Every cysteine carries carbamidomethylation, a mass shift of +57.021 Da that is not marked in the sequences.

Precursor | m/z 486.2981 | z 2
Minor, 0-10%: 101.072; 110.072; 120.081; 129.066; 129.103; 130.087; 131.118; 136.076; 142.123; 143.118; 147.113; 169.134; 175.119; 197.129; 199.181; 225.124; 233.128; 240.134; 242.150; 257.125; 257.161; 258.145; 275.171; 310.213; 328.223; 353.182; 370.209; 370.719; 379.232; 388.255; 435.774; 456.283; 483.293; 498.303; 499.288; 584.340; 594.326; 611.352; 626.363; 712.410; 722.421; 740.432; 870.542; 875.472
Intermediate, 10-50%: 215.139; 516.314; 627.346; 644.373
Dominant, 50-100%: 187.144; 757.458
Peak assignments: y1 at 147.113; y2 at 275.171; y3 at 388.255; y4 at 516.314; y5 at 644.373; y6 at 757.458; y6++ at 379.232; y7 at 870.542; y7++ at 435.774; b2 at 215.139; b3 at 328.223; b4 at 456.283; b5 at 584.340; y1-H2O at 129.103; y1-NH3 at 130.087; y2-H2O at 257.161; y2-NH3 at 258.145; y4-H2O at 498.303; y4-NH3 at 499.288; y5-NH3 at 627.346; y6-NH3 at 740.432; y6-NH3++ at 370.719; b2-H2O at 197.129; b3-H2O at 310.213; a2 at 187.144; LQ internal at 242.150; QQ internal at 257.125; LQQ internal at 370.209; LLQQ internal at 483.293; imm. Q at 101.072
Putative peptide: TLLQQLQK - firm, 99%
Theoretical neutral mass: 970.5811 Da
Mass error: +0.5 ppm
Bonds covered: 7 of 7
Neutral mass: 970.582 Da
Residues the ladder does not order: none

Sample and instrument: Sampled organism(s): Homo sapiens. Deep site-specific mapping of SUMO2/3 acceptor lysines in human U2OS cells using a lysine-deficient (K0) SUMO enrichment strategy, with analysis of co-modification by phosphorylation and other PTMs. Replicate preparations in several series were analysed both unfractionated and as peptide fractions. Recorded for this sample: strain: U2OS; material: cells; method: Q Exactive HF; fraction: F5. Digestion protease: trypsin. The experiment used HCD for fragmentation.